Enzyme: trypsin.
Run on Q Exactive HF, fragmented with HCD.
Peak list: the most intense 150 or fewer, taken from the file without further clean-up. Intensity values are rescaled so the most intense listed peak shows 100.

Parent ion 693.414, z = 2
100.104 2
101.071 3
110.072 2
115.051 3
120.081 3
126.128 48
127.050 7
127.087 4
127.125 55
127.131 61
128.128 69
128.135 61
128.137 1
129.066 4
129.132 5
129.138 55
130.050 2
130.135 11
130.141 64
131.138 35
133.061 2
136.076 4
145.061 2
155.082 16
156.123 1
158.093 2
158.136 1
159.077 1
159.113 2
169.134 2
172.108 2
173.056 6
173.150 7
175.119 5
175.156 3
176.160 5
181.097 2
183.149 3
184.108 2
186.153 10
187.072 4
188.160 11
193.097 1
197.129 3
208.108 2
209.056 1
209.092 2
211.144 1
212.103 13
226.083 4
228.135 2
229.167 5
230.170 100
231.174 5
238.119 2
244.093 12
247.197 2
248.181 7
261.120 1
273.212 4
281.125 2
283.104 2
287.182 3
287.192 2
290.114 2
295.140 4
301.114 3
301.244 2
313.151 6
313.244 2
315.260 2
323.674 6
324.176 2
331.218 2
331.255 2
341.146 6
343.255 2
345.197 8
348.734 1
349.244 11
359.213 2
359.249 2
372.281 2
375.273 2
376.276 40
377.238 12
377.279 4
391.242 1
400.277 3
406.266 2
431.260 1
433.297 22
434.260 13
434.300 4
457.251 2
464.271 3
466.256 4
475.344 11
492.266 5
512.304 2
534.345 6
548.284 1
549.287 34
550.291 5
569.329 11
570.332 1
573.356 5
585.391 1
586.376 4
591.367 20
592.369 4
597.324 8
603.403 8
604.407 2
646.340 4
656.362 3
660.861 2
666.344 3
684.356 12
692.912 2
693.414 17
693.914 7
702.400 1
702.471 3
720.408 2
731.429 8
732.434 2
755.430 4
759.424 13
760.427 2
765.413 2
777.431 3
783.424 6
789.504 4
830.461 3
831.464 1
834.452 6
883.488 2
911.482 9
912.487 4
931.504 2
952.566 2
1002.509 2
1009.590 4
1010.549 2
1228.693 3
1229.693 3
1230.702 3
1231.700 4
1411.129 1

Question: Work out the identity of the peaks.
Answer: y1 at 376.276, y2 at 475.344, y3 at 603.403, y4 at 702.471, y5 at 789.504, y6 at 952.566, y7 at 1009.590, b1 at 377.238, b2 at 434.260, b3 at 597.324, b4 at 684.356, b5 at 783.424, b6 at 911.482, b7 at 1010.549, y1-NH3 at 359.249, y3-H2O at 585.391, y3-NH3 at 586.376, b4-H2O at 666.344, b5-H2O at 765.413, a1 at 349.244, a2 at 406.266, a3 at 569.329, a4 at 656.362, a5 at 755.430, a6 at 883.488, prec++ at 693.414, immonium Q at 101.071, immonium F at 120.081, immonium Y at 136.076, whole tag at 230.170, reporter at 126.128, reporter at 127.125, reporter at 127.131, reporter at 128.128, reporter at 128.135, reporter at 128.137, reporter at 129.132, reporter at 129.138, reporter at 130.135, reporter at 130.141, reporter at 131.138, whole tag isotope at 231.174, y1 isotope at 377.279, a3 isotope at 570.332, y3 isotope at 604.407, prec++ isotope at 693.914, b6 isotope at 912.487

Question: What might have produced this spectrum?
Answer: {"(tmt)-FGYSVQVK(tmt)": "99%"}

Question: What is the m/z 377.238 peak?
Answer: The peak at m/z 377.238 belongs to b1, i.e. the first residue (F), charge 1+.